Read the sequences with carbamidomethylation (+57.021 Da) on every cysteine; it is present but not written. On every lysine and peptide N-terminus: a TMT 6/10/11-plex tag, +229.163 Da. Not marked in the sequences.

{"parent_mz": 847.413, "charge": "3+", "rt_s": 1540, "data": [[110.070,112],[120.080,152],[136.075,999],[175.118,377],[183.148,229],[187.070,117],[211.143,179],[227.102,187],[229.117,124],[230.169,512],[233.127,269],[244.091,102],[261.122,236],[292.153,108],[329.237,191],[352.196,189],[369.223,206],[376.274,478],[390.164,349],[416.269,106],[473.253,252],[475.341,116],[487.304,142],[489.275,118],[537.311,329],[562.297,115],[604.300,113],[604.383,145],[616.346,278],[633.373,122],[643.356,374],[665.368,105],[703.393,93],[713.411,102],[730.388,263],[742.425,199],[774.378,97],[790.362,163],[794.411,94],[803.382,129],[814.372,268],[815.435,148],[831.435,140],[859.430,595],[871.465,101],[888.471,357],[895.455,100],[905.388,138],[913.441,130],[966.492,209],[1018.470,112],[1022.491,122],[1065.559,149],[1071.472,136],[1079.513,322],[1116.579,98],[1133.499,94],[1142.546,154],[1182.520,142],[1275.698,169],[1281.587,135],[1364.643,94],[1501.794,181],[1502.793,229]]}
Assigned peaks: [(136.08, "Imm-Y"), (175.12, "y1"), (230.17, "whole tag"), (643.36, "b4"), (742.43, "b5"), (803.38, "y7"), (871.47, "b6"), (1142.55, "b9-18"), (1182.52, "y10"), (1281.59, "y11")]
Sequence: AVQDVEDSSVVTYDEALEGER 80% / anything else 20%
Neutral mass: 2539.217 Da

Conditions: Cleaved with trypsin. Fragmentation was carried out by HCD.